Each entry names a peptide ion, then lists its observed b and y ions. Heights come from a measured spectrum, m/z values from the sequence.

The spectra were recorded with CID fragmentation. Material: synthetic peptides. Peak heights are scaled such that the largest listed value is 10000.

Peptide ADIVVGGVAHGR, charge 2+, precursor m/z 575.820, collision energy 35
976.521, 200 b11+
919.500, 800 b10+
851.485, 1300 y9+
782.441, 400 b9+
752.416, 6499 y8+
711.404, 600 b8+
653.348, 10000 y7+
612.335, 300 b7+
596.326, 2300 y6+
555.314, 600 b6+
540.301, 500 y11++
539.305, 700 y5+
498.292, 1600 b5+
482.788, 3501 y10++
460.253, 200 b10++
440.236, 2200 y4+
426.246, 1500 y9++
399.224, 2900 b4+
376.712, 900 y8++
369.199, 1300 y3+
327.178, 500 y7++
300.155, 2200 b3+
232.140, 500 y2+

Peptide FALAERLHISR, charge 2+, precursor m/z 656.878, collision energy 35
1138.637, 4158 b10+
1094.643, 225 y9+
1051.605, 3708 b9+
981.559, 787 y8+
938.521, 4607 b8+
910.522, 899 y7+
801.462, 2360 b7+
781.479, 1236 y6+
688.378, 3484 b6+
625.378, 9438 y5+
583.344, 3933 y10++
569.822, 2360 b10++
547.825, 2698 y9++
532.277, 1011 b5+
526.306, 10000 b9++
512.294, 6855 y4+
491.283, 3035 y8++
469.764, 6069 b8++
455.764, 3596 y7++
403.234, 787 b4+
401.235, 450 b7++
391.243, 6069 y6++
375.235, 2247 y3+
344.692, 337 b6++
332.197, 1011 b3+
313.193, 1461 y5++
262.151, 1910 y2+
219.113, 2472 b2+

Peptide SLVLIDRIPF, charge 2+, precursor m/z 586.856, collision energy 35
972.588, 700 y8+
910.572, 10000 b8+
760.435, 8198 y6+
647.351, 7900 y5+
641.387, 200 b6+
543.340, 400 y9++
532.324, 200 y4+
526.360, 3701 b5+
504.316, 500 b9++
486.797, 1200 y8++
455.790, 1000 b8++
437.263, 400 y7++
413.276, 3301 b4+
324.179, 200 y5++
300.192, 300 b3+
263.139, 5498 y2+
201.123, 200 b2+

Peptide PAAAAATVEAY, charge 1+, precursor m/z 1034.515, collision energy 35
866.425, 200 y9+
853.441, 10000 b10+
795.388, 100 y8+
782.404, 5601 b9+
724.351, 400 y7+
653.362, 2900 b8+
582.277, 400 y5+
554.293, 1300 b7+
481.229, 100 y4+
453.246, 1801 b6+
382.208, 800 b5+
311.171, 400 b4+

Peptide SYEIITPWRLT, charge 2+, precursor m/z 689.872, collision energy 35
1259.678, 700 b10+
1146.594, 2000 b9+
1128.641, 600 y9+
999.599, 1200 y8+
990.493, 400 b8+
886.515, 3999 y7+
804.414, 200 b7+
773.430, 10000 y6+
707.361, 3000 b6+
672.383, 9600 y5+
646.356, 1400 y10++
630.343, 7002 b10++
606.313, 4500 b5+
575.330, 600 y4+
573.801, 3899 b9++
564.824, 900 y9++
500.303, 200 y8++
493.229, 3601 b4+
443.761, 300 y7++
389.251, 400 y3+
380.145, 1801 b3+
251.103, 600 b2+
233.150, 400 y2+

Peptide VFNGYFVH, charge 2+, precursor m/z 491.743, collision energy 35
883.410, 700 y7+
827.409, 200 b7+
736.341, 10000 y6+
622.298, 2400 y5+
581.272, 500 b5+
565.277, 600 y4+
442.208, 1100 y7++
418.208, 900 b4+
402.214, 700 y3+
368.674, 700 y6++
361.187, 1100 b3+
255.145, 100 y2+
247.144, 3899 b2+
156.077, 200 y1+